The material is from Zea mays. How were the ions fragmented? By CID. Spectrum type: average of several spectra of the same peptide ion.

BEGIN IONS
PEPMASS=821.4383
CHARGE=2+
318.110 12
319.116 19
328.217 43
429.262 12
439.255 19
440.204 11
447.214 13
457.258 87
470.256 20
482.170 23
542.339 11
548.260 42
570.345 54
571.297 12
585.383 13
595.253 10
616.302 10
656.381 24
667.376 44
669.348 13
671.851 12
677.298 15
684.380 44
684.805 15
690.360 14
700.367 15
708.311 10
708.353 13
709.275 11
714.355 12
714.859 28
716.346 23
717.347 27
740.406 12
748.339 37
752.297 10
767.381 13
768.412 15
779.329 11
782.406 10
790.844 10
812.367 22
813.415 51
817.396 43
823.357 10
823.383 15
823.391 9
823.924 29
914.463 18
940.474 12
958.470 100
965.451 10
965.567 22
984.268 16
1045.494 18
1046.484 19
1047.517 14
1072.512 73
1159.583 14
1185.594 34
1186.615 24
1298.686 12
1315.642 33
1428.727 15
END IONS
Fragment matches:
mz,ion
328.217,b3
429.262,a4
439.255,b4-H2O
447.214,y4
457.258,b4
470.256,int. LEIN
542.339,a5
548.260,y5
570.345,b5
656.381,a6
677.298,y6
684.380,b6
714.355,y13²⁺
748.339,y7
940.474,y9-H2O
958.470,y9
965.567,b9
1072.512,y10
1185.594,y11
1186.615,y11 13C
Candidates: {"TLLEINPLAETADNK": "99%"}
Elemental formula: C71H120N18O26
Calculated monoisotopic mass: 1640.8621 Da
Order taken from the database: T1-L2, P7-L8, A12-K15